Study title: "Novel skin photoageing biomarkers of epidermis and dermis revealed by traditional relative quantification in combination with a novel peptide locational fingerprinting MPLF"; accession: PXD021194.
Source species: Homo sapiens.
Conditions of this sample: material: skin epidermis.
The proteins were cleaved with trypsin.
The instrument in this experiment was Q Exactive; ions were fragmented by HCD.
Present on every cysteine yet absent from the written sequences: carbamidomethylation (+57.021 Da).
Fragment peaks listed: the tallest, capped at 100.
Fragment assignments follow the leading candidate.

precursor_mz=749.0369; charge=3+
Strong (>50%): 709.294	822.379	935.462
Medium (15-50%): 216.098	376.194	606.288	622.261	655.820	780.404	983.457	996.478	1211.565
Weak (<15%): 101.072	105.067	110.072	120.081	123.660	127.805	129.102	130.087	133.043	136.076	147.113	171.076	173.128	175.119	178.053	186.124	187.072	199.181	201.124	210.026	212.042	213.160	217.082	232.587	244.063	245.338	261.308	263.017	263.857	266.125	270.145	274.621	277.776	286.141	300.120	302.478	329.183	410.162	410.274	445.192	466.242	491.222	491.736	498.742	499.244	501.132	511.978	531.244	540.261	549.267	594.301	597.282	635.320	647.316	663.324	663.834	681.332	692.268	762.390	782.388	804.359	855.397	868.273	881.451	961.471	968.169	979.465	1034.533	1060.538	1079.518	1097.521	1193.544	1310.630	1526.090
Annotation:
- y1, 175.119
- y3, 376.194
- y4, 491.222
- y5, 622.261
- y6, 709.294
- y7, 822.379
- y8, 935.462
- y9, 1034.533
- b2, 216.098
- b3, 329.183
- b4, 466.242
- b5, 594.301
- b6, 681.332
- b7, 780.404
- b8, 881.451
- b9, 996.478
- b9++, 498.742
- b10, 1097.521
- b10++, 549.267
- b11, 1211.565
- b11++, 606.288
- b12, 1310.630
- b12++, 655.820
- y6-NH3, 692.268
- b6-H2O, 663.324
- b7-H2O, 762.390
- b10-H2O++, 540.261
- b11-H2O++, 597.282
- int VT-CO, 173.128
- int VT, 201.124
- int VI, 213.160
- int TD, 217.082
- int HQ, 266.125
- imm(Q), 101.072
- imm(H), 110.072
Suggested sequence: SQIHQSVTDTNVILSMDNSR
P(correct): 99%
Elemental formula: C91H153N29O35S; Bonds covered: 17 of 19; Protein match: Keratin, type II cytoskeletal 2 epidermal (KRT2, P35908); Protein positions: 322-341; Protein's organism: Homo sapiens; Precursor neutral mass: 2244.089 Da; Cleavage: one end was not made by the enzyme